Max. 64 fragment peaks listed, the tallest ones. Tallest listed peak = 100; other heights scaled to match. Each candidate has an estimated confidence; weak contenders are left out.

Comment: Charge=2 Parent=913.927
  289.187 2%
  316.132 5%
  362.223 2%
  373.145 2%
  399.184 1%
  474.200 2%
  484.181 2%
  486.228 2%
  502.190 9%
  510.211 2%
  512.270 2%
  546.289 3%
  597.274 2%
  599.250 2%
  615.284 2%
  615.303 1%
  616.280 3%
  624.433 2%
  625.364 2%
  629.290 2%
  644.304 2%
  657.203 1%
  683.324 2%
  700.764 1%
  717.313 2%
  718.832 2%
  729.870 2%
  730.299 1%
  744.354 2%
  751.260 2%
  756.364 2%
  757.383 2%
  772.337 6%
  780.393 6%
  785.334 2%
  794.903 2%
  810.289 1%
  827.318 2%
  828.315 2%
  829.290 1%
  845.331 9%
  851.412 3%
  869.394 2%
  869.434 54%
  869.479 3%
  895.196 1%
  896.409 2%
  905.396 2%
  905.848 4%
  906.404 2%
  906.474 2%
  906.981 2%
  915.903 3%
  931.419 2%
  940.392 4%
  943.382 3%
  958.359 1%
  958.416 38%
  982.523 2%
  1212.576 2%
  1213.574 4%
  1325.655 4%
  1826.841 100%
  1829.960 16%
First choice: WEGELDDIPPEGEAAKA (toss-up); or WEGELDDLPPEGEAAKA (toss-up)
I/L variants: identical fragment masses.
Observed mass: 1825.839 Da
Interpreted peaks, taking the likeliest candidate:
y3+ +AKA 289.187
y6+ +GEA 546.289
y9+ +PPE 869.434
y10+ +I 982.523
y12+ +DD 1212.576
y13+ +L 1325.655
y15++ +GE 756.364
b2+ +WE 316.132
b3+ +G 373.145
b4+ +E 502.190
b5+ +L 615.284
b6+ +D 730.299
b7+ +D 845.331
b8+ +I 958.416
b16++ 869.394
y9-H2O+ 851.412
b4-H2O+ 484.181
b5-H2O+ 597.274
b7-H2O+ 827.318
b8-H2O+ 940.392
a4+ 474.200
precursor+ 1826.841

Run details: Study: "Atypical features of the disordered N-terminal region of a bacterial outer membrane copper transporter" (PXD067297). The biological source of the sample is Caulobacter vibrioides NA1000. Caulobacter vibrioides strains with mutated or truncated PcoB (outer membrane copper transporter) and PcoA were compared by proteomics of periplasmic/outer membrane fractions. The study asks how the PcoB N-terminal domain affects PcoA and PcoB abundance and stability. Experimental condition: strain: NA1000; medium: PYE. Protein digestion was performed with trypsin. Measured on timsTOF Pro.